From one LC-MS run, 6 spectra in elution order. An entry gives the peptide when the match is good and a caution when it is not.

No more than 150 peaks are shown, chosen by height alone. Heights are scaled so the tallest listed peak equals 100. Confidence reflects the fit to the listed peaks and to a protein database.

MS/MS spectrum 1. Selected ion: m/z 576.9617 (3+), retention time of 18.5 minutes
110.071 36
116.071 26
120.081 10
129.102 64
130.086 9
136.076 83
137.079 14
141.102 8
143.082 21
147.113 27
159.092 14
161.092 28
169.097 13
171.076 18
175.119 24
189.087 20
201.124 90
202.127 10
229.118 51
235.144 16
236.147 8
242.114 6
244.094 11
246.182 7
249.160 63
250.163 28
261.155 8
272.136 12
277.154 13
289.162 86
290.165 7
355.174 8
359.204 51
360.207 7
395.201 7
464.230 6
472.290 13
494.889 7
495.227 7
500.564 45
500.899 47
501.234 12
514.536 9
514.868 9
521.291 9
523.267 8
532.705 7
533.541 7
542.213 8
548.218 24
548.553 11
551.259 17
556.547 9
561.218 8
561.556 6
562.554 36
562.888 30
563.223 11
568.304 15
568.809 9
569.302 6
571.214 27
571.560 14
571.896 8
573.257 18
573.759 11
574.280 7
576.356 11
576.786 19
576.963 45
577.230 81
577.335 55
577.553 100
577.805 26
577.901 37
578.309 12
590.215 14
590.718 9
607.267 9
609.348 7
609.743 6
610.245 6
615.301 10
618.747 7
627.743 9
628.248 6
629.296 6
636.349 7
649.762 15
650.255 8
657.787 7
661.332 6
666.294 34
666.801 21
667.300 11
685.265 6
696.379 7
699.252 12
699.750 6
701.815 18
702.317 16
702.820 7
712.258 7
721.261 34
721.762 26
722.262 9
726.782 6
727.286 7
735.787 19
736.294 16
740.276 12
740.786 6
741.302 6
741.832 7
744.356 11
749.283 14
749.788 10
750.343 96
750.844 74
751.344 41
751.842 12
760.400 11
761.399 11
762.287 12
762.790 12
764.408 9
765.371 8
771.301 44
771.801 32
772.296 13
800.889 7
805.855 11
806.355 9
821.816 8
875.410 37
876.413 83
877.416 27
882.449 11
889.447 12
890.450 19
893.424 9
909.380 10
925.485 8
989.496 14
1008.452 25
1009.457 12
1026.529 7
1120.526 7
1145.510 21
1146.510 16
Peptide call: KIQDQSFGESHIPSR
Confidence: probable
Next best: none close
PTMs: none; Intensity explained: 8%; Backbone bonds with an ion: 8 of 14; Order not fixed by the main ion series: Q3-F7, G8-E9, P13-S14
Identified fragments:
359.204 y3+
576.963 precursor+++
110.071 imm. H
175.119 y1+
472.290 y4+
744.356 y13++
882.449 y8+
120.081 imm. F
360.207 y3+ 13C
609.348 y5+
1120.526 b10+
696.379 y6+
800.889 y14++
629.296 b11++

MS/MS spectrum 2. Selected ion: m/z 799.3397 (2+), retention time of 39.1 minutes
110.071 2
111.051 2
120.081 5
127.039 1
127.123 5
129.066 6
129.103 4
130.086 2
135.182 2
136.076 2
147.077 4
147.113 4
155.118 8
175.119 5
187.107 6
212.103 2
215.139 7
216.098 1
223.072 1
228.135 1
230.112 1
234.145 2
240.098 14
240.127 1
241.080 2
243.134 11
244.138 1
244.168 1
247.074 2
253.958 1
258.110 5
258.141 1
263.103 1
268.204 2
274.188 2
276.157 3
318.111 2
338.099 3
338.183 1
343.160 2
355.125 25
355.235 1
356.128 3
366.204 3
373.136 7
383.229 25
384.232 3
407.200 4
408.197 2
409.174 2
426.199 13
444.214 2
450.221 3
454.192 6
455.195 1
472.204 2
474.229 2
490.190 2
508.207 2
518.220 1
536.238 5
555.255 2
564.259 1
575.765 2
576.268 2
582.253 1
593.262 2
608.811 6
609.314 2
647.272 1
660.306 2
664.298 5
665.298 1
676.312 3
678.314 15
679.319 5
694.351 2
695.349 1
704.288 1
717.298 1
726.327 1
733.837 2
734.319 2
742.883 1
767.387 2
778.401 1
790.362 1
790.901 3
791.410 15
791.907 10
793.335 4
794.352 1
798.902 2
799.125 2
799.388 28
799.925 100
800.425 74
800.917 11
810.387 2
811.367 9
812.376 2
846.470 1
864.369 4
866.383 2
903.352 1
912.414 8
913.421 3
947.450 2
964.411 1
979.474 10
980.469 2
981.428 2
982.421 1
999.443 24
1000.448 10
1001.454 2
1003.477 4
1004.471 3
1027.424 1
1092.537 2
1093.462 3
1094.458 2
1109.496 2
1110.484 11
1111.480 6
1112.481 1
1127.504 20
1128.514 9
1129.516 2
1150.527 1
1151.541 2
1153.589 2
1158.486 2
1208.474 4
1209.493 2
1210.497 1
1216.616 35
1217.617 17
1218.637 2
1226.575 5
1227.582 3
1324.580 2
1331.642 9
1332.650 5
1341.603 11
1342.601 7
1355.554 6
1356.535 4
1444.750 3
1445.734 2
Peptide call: IEFDNDADPMSESK
Confidence: probable
Next best: none close
PTMs: none; Intensity explained: 10%; Backbone bonds with an ion: 9 of 13; Order not fixed by the main ion series: I1-E2, N5-D6, P9-M10, S11-E12
Identified fragments:
678.314 y6+
243.134 b2+
215.139 a2+
1355.554 y12+
679.319 y6+ 13C
120.081 imm. F
864.369 y8+
793.335 y7+
129.103 y1-H2O+
147.113 y1+
1208.474 y11+
1093.462 y10+
450.221 y4+
1094.458 y10+ 13C
234.145 y2+
130.086 y1-NH3+
660.306 y6-H2O+
244.138 b2+ 13C

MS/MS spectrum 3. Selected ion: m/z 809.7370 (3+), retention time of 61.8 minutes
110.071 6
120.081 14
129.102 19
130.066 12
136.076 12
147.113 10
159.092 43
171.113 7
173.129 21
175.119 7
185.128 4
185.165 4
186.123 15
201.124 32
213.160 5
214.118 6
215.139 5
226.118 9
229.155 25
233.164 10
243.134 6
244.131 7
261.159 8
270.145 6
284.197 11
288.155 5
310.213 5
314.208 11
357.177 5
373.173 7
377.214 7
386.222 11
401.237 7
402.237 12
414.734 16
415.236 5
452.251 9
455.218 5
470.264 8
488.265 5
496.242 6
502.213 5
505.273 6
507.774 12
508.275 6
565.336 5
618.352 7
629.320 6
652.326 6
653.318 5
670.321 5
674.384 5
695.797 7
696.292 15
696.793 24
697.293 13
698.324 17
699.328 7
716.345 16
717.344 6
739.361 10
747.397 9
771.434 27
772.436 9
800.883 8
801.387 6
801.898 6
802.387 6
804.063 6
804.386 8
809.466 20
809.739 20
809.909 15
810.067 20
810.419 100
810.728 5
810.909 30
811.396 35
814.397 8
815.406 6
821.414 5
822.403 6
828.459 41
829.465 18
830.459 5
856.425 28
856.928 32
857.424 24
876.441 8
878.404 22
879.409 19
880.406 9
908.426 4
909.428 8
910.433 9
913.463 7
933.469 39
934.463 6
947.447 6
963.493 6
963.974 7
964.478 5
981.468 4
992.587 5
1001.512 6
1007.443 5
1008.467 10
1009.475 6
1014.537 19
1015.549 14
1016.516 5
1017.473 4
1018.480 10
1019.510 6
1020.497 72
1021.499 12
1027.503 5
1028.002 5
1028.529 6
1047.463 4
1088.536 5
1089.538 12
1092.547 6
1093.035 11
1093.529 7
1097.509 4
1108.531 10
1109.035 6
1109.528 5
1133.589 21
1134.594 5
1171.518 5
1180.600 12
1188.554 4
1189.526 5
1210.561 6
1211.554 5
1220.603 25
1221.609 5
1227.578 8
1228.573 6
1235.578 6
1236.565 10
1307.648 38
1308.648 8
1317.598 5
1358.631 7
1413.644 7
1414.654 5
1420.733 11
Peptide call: DKEETLPLEDGWWGPGSKPSAK
Confidence: secure
Next best: none close
PTMs: none; Intensity explained: 31%; Backbone bonds with an ion: 12 of 21; Order not fixed by the main ion series: D1-K2, T5-L6, P7-D10, G16-K18, P19-A21
Identified fragments:
159.092 imm. W
828.459 y9+
201.124 y2-NH3+
856.928 y16++ 13C
856.425 y16++
771.434 y8+
857.424 y16++ 13C2
810.067 precursor+++ 13C
809.739 precursor+++
1014.537 y10+
129.102 y1-H2O+
829.465 y9+ 13C
716.345 b6+
414.734 y9++
1015.549 y10+ 13C
507.774 y10++
402.237 y4+
386.222 y8++
147.113 y1+
772.436 y8+ 13C
226.118 b2-H2O+
1227.578 b11+
377.214 y8-H2O++
244.131 b2+
1413.644 b12+
373.173 b3+
1210.561 b11-NH3+
963.493 y18++
508.275 y10++ 13C
629.320 y12++
717.344 b6+ 13C
1228.573 b11+ 13C
1092.547 y20++
1019.510 y19-NH3++
415.236 y9++ 13C
288.155 y3-NH3+
674.384 y7+
1414.654 b12+ 13C
502.213 b4+
Probably mixed in: MTVAHMWFDNQIHEADTTENQSGVSFDK (4+), giving y4+ 496.242, y6+ 652.326, y7+ 739.361, y9+ 981.468, y11+ 1211.554

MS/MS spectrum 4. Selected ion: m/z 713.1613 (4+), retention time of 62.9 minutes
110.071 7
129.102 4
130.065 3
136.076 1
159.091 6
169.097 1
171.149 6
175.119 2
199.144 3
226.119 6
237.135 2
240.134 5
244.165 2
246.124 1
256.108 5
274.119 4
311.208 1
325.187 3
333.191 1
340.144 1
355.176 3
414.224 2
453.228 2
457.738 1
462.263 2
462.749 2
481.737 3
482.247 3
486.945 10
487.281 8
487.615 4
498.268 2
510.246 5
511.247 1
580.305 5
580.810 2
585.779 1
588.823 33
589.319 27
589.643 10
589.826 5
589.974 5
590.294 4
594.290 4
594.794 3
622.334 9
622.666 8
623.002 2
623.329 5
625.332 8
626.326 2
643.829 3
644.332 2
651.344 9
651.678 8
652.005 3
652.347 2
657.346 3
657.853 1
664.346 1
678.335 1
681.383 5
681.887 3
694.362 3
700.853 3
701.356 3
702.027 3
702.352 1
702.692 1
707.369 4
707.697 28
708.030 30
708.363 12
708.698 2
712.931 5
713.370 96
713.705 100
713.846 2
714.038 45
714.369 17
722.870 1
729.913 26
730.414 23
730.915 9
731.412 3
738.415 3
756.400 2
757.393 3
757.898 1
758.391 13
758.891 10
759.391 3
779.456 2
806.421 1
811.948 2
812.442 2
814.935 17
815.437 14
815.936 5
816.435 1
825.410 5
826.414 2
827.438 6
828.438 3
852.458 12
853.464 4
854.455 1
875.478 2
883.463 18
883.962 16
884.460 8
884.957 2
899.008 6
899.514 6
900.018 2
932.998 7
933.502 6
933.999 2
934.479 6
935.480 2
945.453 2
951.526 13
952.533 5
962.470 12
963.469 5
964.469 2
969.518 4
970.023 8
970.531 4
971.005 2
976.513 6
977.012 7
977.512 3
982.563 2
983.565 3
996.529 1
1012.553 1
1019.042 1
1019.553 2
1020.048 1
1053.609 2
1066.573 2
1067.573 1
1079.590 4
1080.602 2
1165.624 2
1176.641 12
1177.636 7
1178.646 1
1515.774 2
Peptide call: LLPPPAAGPPAAPAAVPPAAVPARPTAPASR
Confidence: uncertain
Next best: none close
Identified fragments:
588.823 y12-NH3++
589.319 y12-NH3++ 13C
729.913 y15++
730.414 y15++ 13C
1176.641 y12-NH3+
486.945 y15+++
730.915 y15++ 13C2
487.281 y15+++ 13C
1177.636 y12-NH3+ 13C
226.119 int(AGP)
899.514 y19++ 13C
899.008 y19++
681.383 y14++
589.826 y12-NH3++ 13C2
240.134 int(PAA)
487.615 y15+++ 13C2
681.887 y14++ 13C
731.412 y15++ 13C3
983.565 b11+ 13C
1053.609 b12+
779.456 y16++
175.119 y1+
982.563 b11+
900.018 y19++ 13C2
1178.646 y12-NH3+ 13C2
333.191 y3+
Probably mixed in: WSVHIAMHPQVNIYSVTR (3+), giving b2+ 274.119, y4+ 462.263, b4+ 510.246, b5+ 623.329, y5+ 625.332, b6+ 694.362, y6+ 738.415, b7+ 825.410, y7+ 852.458, y8+ 951.526, b8+ 962.470, y9+ 1079.590, y13+ 1515.774

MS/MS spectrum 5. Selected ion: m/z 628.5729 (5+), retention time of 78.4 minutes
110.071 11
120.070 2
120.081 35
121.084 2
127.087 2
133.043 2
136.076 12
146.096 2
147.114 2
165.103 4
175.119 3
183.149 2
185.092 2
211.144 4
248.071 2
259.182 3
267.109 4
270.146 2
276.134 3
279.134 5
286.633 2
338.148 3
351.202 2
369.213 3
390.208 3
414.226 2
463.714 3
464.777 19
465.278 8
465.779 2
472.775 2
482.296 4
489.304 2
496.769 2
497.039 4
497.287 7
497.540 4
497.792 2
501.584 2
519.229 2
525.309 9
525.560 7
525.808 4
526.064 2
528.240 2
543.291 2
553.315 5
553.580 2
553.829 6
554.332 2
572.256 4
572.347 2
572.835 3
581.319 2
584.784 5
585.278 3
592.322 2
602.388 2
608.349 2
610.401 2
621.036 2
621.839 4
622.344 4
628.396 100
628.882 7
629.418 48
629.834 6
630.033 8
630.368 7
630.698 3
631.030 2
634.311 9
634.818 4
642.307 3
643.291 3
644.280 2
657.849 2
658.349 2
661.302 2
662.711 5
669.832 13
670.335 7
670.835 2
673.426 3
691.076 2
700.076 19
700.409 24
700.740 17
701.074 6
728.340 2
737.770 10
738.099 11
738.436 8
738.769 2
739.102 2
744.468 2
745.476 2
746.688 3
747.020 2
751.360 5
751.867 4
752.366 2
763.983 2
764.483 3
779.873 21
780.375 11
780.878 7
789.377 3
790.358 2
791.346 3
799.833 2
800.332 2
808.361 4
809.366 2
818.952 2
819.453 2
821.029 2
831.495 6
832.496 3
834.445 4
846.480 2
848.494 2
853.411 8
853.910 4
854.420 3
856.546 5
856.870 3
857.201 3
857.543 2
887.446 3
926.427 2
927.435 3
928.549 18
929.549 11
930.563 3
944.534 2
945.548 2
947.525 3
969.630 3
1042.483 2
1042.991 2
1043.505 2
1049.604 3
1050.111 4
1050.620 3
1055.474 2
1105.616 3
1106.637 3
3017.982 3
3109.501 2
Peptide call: HEAPHPPLLLHPVRPPVPLIPSAALLTQK
Confidence: secure
Next best: none close
PTMs: none; Intensity explained: 29%; Backbone bonds with an ion: 16 of 28; Order not fixed by the main ion series: H1-E2, P4-H5, P6-L9, P12-P15, P16-V17, P18-L19, L26-Q28
Identified fragments:
700.409 b19+++ 13C
700.076 b19+++
464.777 y9++
928.549 y9+
700.740 b19+++ 13C2
738.099 b20+++ 13C
110.071 imm. H
929.549 y9+ 13C
737.770 b20+++
465.278 y9++ 13C
738.436 b20+++ 13C2
701.074 b19+++ 13C3
831.495 y8+
553.315 b10++
621.839 b11++
622.344 b11++ 13C
267.109 b2+
1050.111 b19++ 13C
572.256 b5+
1105.616 b10+
369.213 b10+++
338.148 b3+
1049.604 b19++
832.496 y8+ 13C
1050.620 b19++ 13C2
673.426 y6+
738.769 b20+++ 13C3
465.779 y9++ 13C2
744.468 y7+
489.304 y4+
496.769 b9++
602.388 y5+
846.480 b15++
286.633 b5++
147.114 y1+
944.534 b17++
745.476 y7+ 13C
Probably mixed in: FQGPSGSFFGYAVLEHFHDNTR (4+), giving y1+ 175.119, b2+ 276.134, y3+ 390.208, b8+ 808.361, y7+ 926.427, y8+ 1055.474

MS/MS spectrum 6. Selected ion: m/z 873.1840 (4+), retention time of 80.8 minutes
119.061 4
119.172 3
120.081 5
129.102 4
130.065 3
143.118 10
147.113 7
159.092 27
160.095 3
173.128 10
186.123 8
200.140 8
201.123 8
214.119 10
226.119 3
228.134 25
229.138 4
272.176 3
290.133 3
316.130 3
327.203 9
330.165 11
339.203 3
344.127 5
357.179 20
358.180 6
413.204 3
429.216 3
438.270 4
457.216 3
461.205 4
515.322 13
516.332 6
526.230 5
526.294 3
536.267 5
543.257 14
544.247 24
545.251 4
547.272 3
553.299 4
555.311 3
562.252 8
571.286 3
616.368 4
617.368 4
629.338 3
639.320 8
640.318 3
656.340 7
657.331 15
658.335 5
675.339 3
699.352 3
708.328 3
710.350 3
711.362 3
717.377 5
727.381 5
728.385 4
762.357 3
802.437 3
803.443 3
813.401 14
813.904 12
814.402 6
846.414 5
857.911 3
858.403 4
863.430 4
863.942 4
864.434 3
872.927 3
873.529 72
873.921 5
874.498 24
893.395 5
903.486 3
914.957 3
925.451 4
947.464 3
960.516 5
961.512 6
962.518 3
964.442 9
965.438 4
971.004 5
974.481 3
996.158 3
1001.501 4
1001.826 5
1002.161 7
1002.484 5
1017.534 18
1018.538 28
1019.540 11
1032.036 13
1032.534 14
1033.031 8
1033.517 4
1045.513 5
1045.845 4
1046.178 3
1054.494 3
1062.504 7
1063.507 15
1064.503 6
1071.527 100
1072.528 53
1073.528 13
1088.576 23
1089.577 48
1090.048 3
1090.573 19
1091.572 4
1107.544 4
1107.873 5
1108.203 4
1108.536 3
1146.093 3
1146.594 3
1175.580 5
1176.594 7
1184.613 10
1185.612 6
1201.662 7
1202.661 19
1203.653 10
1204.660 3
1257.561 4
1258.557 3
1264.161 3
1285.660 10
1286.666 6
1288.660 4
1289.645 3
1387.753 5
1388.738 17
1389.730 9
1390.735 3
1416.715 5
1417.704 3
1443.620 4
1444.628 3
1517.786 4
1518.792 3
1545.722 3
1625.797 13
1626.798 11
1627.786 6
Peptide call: GIWMWC(cam)MPHPTKPEHTLVLLDTEGLGDVEK
Confidence: probable
Next best: none close
PTMs: carbamidomethylation on C6; Intensity explained: 10%; Backbone bonds with an ion: 11 of 29; Order not fixed by the main ion series: G1-M4, W5-H9, P10-L17, G24-L25, G26-E29
Identified fragments:
159.092 imm. W
1088.576 y20-H2O++
143.118 a2+
1062.504 y10+
147.113 y1+
1387.753 y13+
846.414 y8+
717.377 y7+
1175.580 y11+
1288.660 y12+
1001.501 y26+++
129.102 y1-H2O+
1146.594 y21++ 13C
160.095 imm. W 13C
947.464 y9+
1146.093 y21++
130.065 y2-NH3++
547.272 y5+
974.481 y18-NH3++
Probably mixed in: NLEWIAGGTWTPSALK (2+), giving b2+ 228.134, b3+ 357.179, y5+ 515.322, b4+ 543.257, y6+ 616.368, b5+ 656.340, b6+ 727.381, y9+ 960.516, y10+ 1017.534, y12+ 1201.662

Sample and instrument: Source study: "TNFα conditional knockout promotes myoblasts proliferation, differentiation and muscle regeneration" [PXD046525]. Sampled organism(s): Mus musculus. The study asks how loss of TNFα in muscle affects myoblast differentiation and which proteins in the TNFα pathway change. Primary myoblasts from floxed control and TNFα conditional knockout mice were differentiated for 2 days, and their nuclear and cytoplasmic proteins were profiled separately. The sample: material: primary myoblasts; genotype: floxed control (Tnf flox); time: 2 days differentiation; extract: cytoplasmic protein fraction. Cleaved with trypsin. These are HCD spectra acquired on Orbitrap Exploris 480.